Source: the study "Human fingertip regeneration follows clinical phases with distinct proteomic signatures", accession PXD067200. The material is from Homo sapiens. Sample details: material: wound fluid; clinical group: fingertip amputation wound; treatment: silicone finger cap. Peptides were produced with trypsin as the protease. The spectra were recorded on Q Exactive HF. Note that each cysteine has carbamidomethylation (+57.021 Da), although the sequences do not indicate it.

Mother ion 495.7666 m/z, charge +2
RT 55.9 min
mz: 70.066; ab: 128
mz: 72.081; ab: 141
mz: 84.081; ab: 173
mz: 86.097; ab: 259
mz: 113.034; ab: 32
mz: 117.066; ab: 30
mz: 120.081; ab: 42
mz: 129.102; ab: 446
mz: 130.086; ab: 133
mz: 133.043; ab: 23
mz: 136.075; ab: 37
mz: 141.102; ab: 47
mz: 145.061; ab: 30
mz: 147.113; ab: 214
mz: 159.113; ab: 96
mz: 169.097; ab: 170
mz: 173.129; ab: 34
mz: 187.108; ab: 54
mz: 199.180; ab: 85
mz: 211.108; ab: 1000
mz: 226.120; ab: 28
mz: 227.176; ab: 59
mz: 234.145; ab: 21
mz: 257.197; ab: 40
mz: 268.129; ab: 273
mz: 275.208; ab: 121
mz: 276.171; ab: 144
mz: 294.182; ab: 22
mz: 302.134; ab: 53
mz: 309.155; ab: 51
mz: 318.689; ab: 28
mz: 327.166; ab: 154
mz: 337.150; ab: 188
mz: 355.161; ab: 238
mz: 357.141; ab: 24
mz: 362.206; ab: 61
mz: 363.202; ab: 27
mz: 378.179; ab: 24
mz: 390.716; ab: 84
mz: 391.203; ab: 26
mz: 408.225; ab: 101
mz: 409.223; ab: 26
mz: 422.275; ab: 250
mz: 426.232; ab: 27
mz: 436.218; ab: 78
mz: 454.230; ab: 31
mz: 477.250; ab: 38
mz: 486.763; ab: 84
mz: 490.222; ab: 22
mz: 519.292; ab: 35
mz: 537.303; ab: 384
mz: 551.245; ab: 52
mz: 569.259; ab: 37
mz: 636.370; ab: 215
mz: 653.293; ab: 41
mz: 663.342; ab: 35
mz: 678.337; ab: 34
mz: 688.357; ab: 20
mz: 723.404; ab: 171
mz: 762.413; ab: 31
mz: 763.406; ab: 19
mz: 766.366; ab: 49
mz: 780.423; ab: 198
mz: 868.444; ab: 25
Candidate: LD(-18.01)GSVDFKK [0.85]
Molecular formula: C45H71N11O14
Intensity explained: 84%
Cleavages seen: 7 of 8
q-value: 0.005
Protein's organism: Homo sapiens
Order not fixed by the main ion series: L1-D2
Annotation:
- y1, 147.113
- y2, 275.208
- y3, 422.275
- y4, 537.303
- y5, 636.370
- y5 2+, 318.689
- y6, 723.404
- y6 2+, 362.206
- y7, 780.423
- y7 2+, 390.716
- b2, 211.108
- b3, 268.129
- b4, 355.161
- b5, 454.230
- b6, 569.259
- y1-H2O, 129.102
- y1-NH3, 130.086
- y2-H2O, 257.197
- y4-H2O, 519.292
- y7-H2O, 762.413
- b4-H2O, 337.150
- b5-H2O, 436.218
- b6-H2O, 551.245
- a4, 327.166
- a5, 426.232
- precursor-H2O 2+, 486.763
- internal GS-CO, 117.066
- internal GS, 145.061
- internal SV-CO, 159.113
- internal SV-H2O, 169.097
- internal SV, 187.108
- internal FK, 276.171
- internal SVD, 302.134
- V immonium, 72.081
- K-NH3 immonium, 84.081
- L/I immonium, 86.097
- F immonium, 120.081